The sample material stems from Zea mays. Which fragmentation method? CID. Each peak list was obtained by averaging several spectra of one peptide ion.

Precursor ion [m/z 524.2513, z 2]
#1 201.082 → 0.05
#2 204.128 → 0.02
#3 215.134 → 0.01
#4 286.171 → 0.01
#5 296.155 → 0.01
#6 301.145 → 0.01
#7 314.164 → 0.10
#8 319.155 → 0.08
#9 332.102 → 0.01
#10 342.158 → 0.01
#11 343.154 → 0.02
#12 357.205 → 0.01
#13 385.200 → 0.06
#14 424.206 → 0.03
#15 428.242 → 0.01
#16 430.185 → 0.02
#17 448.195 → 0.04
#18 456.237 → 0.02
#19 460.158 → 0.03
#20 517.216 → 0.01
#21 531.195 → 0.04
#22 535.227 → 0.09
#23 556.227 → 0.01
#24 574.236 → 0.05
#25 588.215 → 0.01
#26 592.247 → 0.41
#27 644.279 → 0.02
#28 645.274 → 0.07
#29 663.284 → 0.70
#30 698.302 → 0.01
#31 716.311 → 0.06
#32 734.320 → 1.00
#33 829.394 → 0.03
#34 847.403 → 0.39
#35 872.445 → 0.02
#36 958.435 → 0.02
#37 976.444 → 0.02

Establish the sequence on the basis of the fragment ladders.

The precursor appears at m/z 524.2513 with charge 2+; its neutral mass is 1046.488 Da.

y ladder, starting at 19.018 for water plus a proton, read from the C-terminus:
y2 204.128: +185.110 = a mass that would fit G + K
y3 319.155: +115.027 = a mass that would fit D
y4 448.195: +129.040 = E
y5 535.227: +87.032 = S
y6 592.247: +57.020 = G
y7 663.284: +71.037 = A
y8 734.320: +71.036 = A
y9 847.403: +113.083 = L/I
y10 976.444: +129.041 = E
MH+ exceeds the last y ion by 71.05, corresponding to A

Start at 1.007 (a proton) and follow the b series from the N-terminus:
b2 201.082: +200.075 = a mass that would fit A + E, or C + P
b3 314.164: +113.082 = L/I
b4 385.200: +71.036 = A
b5 456.237: +71.037 = A

That gives AELAAGSE[115.027 Da][185.110 Da]; these steps do not settle the rest. L stands for leucine or isoleucine, which have the same mass.

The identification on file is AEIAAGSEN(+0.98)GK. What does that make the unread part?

- N(+0.98): calculated 115.027, observed 115.027
- GK: calculated 185.116, observed 185.110
Peptide mass: 1046.488 Da (calculated).

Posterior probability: 99%
Fragment ions:
b2	201.082
y2	204.128
a3	286.171
b3-H2O	296.155
y3-H2O	301.145
b3	314.164
y3	319.155
int. SEN(+0.98)	332.102
a4	357.205
b4	385.200
y9 2+	424.206
a5	428.242
y4-H2O	430.185
y4	448.195
b5	456.237
y5-H2O	517.216
y5	535.227
y6-H2O	574.236
y6	592.247
y7-H2O	645.274
y7	663.284
y8-H2O	716.311
y8	734.320
y9-H2O	829.394
y9	847.403
y10-H2O	958.435
y10	976.444